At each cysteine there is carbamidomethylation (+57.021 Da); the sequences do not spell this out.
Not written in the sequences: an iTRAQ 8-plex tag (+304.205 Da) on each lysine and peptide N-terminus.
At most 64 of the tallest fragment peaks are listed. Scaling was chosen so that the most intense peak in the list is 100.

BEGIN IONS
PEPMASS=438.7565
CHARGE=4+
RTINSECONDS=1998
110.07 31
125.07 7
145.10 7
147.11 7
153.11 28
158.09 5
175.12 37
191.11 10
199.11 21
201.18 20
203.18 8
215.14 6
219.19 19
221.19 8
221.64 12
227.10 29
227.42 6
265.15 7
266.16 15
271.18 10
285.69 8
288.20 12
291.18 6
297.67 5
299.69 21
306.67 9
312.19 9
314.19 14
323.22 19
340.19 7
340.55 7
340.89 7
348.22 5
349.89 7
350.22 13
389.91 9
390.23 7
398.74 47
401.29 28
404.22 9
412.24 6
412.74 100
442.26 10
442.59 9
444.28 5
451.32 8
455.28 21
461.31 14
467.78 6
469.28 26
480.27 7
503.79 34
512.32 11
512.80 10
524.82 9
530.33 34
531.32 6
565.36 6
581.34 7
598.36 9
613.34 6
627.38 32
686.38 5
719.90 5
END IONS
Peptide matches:
1) RHPELSTPELLR: 0.99
Molecular formula: C70[13C]7H130N23[15N]O22
Theoretical neutral mass: 1750.9997 Da
Precursor error: -1.6 ppm
Observed mass: 1750.997 Da
Order taken from the database: none
Fragment annotation: 412.74 [b4 2+], 175.12 [y1], 503.79 [b6-H2O 2+], 530.33 [y4], 627.38 [y5], 110.07 [imm H], 227.10 [int(PE)], 401.29 [y3], 469.28 [b5 2+], 299.69 [b2 2+], 199.11 [int(TP)], 461.31 [b1], 314.19 [y5 2+], 288.20 [y2], 512.32 [y4-H2O], 512.80 [b6 2+], 271.18 [y2-NH3], 404.22 [b4-NH3 2+], 581.34 [b2-NH3], 340.19 [int(PEL)], 265.15 [y9 4+], 291.18 [b2-NH3 2+], 348.22 [b3 2+], 158.09 [y1-NH3]

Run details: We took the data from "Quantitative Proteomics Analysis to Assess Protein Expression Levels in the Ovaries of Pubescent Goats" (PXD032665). Organism: Capra hircus. Recorded for this sample: strain: Anhui white goat; material: ovary; itraq mix: prepubertal and pubertal ovaries. Cleaved with trypsin. Measurements were performed with Q Exactive HF as the instrument.